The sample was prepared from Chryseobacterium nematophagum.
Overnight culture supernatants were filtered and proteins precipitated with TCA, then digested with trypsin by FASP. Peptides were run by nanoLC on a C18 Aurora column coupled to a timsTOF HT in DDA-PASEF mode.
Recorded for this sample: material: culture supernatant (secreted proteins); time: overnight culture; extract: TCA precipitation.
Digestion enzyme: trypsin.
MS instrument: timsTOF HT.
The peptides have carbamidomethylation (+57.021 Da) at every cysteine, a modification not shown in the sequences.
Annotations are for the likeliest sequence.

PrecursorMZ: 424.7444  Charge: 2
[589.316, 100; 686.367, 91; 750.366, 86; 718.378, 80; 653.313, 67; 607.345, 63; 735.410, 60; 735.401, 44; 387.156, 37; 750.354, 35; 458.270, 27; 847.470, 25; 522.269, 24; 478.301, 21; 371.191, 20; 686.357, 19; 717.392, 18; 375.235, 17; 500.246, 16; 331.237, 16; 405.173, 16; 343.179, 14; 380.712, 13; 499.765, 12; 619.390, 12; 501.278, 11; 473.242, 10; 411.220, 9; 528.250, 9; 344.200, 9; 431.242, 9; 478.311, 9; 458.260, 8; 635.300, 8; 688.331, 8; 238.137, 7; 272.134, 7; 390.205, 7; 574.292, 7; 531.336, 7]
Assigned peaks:
331.237 y3
478.301 y4
607.345 y5
735.401 y6
371.191 b3
717.392 y6-H2O
718.378 y6-NH3
500.246 b4-H2O
405.173 internal QEF
Hits:
  IQEFIAK (good)
Mods: none; Molecular formula: C40H65N9O11; Monoisotopic mass: 847.4804 Da; Precursor mass error: -7.2 ppm; Matched intensity: 28%; Measured neutral mass: 847.474 Da